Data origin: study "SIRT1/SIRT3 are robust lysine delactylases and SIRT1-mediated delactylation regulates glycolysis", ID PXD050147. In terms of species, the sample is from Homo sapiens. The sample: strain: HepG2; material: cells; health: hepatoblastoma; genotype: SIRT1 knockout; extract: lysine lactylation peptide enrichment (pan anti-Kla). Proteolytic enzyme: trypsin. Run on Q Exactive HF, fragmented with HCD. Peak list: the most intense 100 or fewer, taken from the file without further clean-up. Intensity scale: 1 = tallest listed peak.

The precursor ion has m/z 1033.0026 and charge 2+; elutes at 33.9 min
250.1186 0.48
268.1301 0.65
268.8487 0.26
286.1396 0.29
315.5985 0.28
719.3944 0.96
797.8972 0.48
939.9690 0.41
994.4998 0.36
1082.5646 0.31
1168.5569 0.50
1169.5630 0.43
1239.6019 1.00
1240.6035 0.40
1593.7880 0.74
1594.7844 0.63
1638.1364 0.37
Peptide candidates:
1) DAPTSPASVASSSSTPSSK(+72.02)TK (confidence 0.35)
Measured neutral mass: 2063.991 Da
Fragment assignments:
m/z 1239.60: y12
m/z 719.39: y6
m/z 1593.79: y16
m/z 268.13: int(PTS-H2O)
m/z 1594.78: y16 M+1
m/z 1168.56: y11
m/z 1169.56: y11 M+1
m/z 939.97: y19++
m/z 1240.60: y12 M+1
m/z 994.50: y9
m/z 286.14: int(PTS)